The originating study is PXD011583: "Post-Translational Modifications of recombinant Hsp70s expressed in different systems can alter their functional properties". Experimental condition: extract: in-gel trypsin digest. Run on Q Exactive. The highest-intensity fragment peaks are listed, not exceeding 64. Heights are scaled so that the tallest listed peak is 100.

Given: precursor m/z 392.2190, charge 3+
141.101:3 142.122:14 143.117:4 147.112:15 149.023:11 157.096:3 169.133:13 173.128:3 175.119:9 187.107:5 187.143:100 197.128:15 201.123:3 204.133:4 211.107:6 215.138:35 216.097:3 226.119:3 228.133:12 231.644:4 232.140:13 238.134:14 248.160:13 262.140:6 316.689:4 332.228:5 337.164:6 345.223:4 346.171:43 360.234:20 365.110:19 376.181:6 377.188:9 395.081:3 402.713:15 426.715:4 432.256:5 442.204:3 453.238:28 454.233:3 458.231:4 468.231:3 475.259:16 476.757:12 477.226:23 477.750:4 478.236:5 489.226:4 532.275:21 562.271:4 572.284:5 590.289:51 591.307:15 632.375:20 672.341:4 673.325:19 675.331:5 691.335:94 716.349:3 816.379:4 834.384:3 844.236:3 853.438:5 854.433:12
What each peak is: no assignments
Suggested sequence: unknown